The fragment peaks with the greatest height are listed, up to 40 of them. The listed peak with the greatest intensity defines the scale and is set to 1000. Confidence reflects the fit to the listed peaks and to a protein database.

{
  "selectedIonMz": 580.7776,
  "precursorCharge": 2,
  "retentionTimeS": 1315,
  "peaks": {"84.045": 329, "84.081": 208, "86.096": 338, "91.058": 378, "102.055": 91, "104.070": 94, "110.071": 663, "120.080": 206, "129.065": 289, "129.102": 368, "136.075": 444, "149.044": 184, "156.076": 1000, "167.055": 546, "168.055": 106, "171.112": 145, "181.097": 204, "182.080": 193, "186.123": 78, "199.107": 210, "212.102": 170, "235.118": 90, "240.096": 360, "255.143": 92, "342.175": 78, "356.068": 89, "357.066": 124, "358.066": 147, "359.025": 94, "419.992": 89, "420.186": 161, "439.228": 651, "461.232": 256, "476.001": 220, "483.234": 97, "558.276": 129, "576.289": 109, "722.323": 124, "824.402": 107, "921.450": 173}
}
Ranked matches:
* [-17.0265]-QQPTFHPSVH (high, 99%)
Error: -0.4 ppm
Cleavages seen: 7 of 9
Taxon: Homo sapiens
Precursor neutral mass: 1159.541 Da
Labelled peaks: 84.045: a1; 110.071: immonium H; 120.080: immonium F; 156.076: y1; 171.112: internal PT-28; 181.097: internal PT-18; 199.107: internal PT; 212.102: a2; 235.118: internal HP; 240.096: b2; 255.143: y2; 342.175: y3; 420.186: b4-18; 439.228: y4; 461.232: y8^2; 483.234: internal PTFH; 558.276: y5-18; 576.289: y5; 722.323: b6; 824.402: y7; 921.450: y8

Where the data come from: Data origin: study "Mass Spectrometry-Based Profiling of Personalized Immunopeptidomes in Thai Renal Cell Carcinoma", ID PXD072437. The sample is from Homo sapiens. Protease: none. Note that the instrument was Q Exactive HF.